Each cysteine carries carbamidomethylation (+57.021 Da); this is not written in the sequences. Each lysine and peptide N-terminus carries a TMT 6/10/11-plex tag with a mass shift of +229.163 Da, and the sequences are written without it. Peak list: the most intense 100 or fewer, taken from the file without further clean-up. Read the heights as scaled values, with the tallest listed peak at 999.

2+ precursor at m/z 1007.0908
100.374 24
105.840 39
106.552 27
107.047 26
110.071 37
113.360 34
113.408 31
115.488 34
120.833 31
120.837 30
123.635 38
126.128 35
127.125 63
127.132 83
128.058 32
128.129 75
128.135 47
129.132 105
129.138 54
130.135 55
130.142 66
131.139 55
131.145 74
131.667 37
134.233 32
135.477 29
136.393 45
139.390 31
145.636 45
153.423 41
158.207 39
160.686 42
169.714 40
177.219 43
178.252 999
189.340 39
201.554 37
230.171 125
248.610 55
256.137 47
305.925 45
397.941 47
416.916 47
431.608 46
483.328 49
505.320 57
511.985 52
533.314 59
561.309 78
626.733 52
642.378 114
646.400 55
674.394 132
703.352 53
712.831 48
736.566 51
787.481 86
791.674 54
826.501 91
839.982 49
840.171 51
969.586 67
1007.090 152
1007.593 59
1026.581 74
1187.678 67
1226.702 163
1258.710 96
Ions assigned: 505.320: y2, 642.378: y3, 826.501: y5, 1026.581: y7, 1226.702: y9, 561.309: b3, 674.394: b4, 787.481: b5, 1187.678: b9, 1258.710: b10, 969.586: b7-H2O, 533.314: a3, 646.400: a4, 1007.090: prec 2+, 110.071: immonium H, 230.171: cleaved tag, 126.128: reporter, 127.125: reporter, 127.132: reporter, 128.129: reporter, 128.135: reporter, 129.132: reporter, 129.138: reporter, 130.135: reporter, 130.142: reporter, 131.139: reporter, 131.145: reporter, 1007.593: prec 2+ isotope
Top candidate: TTELISLAEALHEK
Est. probability: 99%
PTMs: only the fixed ones; Molecular formula: C84[13C]8H155N19[15N]2O28; Theoretical neutral mass: 2012.1560 Da; Precursor error: +5.5 ppm; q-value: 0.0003; Protein match: Phosphoribulokinase/uridine kinase (Dhaf_3054, B8G016); Location: 170-183; Taxon: Desulfitobacterium hafniense; Observed mass: 2012.167 Da

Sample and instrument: The sample under study is from Desulfitobacterium hafniense DCB-2. Experimental condition: strain: DCB-2; material: cells; extract: OFF-Gel peptide fraction; fraction: 03. Digest: trypsin. For these measurements the instrument was Orbitrap Fusion Lumos and fragmentation was done by HCD.